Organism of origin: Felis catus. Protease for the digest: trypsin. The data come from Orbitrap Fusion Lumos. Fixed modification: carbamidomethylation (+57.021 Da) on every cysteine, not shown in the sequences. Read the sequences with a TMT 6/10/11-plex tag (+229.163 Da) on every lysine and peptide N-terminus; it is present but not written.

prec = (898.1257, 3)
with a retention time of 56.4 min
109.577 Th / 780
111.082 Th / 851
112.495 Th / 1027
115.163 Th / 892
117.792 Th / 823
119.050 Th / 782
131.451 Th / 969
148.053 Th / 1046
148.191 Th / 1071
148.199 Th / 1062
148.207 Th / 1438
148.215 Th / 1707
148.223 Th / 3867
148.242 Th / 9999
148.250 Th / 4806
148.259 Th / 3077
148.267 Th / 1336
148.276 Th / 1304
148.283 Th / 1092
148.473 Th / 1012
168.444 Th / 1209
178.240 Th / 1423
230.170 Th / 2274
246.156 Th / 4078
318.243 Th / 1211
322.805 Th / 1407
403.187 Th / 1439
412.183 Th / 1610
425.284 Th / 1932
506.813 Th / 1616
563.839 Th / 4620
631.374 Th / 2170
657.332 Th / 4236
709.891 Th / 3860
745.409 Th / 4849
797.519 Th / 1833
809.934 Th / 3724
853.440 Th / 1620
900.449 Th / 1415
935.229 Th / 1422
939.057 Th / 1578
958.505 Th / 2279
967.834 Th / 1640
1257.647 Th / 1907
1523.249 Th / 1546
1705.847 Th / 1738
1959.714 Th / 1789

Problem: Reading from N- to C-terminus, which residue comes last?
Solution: Arginine (R)

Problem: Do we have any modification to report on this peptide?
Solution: Nope.

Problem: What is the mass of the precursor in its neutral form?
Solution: The neutral mass is 2691.355 Da, from (m/z − 1.00728) × 3.

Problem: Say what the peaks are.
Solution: 246.156 y2 | 657.332 y7 | 900.449 y10 | 425.284 b3 2+ | 506.813 b4 2+ | 563.839 b5 2+ | 709.891 b7 2+ | 745.409 b8 2+ | 809.934 b9 2+ | 853.440 b10 2+ | 412.183 int(PGAAD) | 230.170 cleaved tag

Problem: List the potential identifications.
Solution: KYVYNYEAESSSGVPGAADAR - 0.99

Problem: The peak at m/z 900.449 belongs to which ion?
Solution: The signal at m/z 900.449 corresponds to y10, namely the last 10 residues (SGVPGAADAR), charge 1+.

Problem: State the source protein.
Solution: Vitellogenin domain-containing protein (APOB, A0ABI7X5H2), residues 46 to 66.

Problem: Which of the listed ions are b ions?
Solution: b3, b4, b5, b7, b8, b9 and b10.

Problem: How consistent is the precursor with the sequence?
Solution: The computed m/z is 898.1255; the error is therefore +0.2 ppm.